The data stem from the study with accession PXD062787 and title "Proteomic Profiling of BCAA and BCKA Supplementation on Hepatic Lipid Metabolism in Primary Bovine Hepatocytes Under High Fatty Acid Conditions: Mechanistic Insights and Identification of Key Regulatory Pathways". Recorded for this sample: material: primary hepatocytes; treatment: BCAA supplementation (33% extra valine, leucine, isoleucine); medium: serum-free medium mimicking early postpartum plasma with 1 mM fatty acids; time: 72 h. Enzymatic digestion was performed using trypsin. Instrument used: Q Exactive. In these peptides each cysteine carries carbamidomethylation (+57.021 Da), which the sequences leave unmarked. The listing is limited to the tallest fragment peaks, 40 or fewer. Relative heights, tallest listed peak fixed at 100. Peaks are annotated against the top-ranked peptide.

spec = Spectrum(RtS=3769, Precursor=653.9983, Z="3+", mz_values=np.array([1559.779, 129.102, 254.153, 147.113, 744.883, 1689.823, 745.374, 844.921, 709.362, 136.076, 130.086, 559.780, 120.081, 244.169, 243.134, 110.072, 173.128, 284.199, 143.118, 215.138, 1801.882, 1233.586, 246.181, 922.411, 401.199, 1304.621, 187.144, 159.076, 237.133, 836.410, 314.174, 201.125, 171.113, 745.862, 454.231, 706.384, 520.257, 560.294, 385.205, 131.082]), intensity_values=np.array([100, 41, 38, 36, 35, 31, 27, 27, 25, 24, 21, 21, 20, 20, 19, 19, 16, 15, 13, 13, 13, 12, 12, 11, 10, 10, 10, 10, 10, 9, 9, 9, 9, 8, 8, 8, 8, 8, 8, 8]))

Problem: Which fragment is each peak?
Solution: 147.11 y1 +K, 246.18 y2 +V, 559.78 y10²⁺, 1233.59 y11 +D, 1304.62 y12 +A, 709.36 y13²⁺ +I, 744.88 y14²⁺ +A, 1559.78 y15 +A, 844.92 y16²⁺ +E, 1801.88 y17 +L, 159.08 b2 +AS, 401.20 b4 +LE, 129.10 y1-H2O, 130.09 y1-NH3, 836.41 y16-NH3²⁺, 254.15 b3-H2O, 454.23 b5-H2O, 131.08 a2, 244.17 a3, 143.12 int(AV-CO), 171.11 int(AV), 173.13 int(SL-CO), 201.13 int(SL), 215.14 int(LE-CO), 243.13 int(LE), 385.21 int(LEAA)

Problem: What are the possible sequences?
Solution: ASLEAAIADAEQRGEMAVK
Posterior probability: 0.99

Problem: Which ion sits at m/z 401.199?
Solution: What appears at m/z 401.199 is b4, namely the first 4 residues (ASLE), charge 1+.

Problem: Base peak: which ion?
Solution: You are looking at y15 at m/z 1559.779, which corresponds to the last 15 residues (AAIADAEQRGEMAVK), charge 1+.